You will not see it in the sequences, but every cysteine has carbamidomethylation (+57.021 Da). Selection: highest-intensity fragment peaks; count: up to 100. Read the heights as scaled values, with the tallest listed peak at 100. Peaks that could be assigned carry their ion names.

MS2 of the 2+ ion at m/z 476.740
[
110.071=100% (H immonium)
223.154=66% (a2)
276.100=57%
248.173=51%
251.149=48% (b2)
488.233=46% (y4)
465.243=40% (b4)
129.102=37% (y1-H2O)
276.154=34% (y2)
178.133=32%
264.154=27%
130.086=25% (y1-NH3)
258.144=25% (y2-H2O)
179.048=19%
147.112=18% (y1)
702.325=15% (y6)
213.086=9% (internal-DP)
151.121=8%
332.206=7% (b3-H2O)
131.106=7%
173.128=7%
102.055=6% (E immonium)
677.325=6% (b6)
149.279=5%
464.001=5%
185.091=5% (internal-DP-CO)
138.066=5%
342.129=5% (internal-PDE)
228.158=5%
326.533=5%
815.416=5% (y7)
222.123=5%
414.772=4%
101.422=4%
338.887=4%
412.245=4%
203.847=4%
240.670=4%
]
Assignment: HIVDPDEK
ID confidence: secure, 99%
Next best: none
PTMs: none
Share of listed intensity explained: 65%
Bonds covered: 5 of 7
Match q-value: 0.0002
Protein: Calponin-homology (CH) domain-containing protein (Bm7639, A0A4E9FH07)
Taxon: Brugia malayi
Neutral mass: 951.465 Da

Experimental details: The biological material was derived from Brugia malayi. Peptides were generated by digestion with trypsin. Instrument and fragmentation method: Q Exactive, HCD.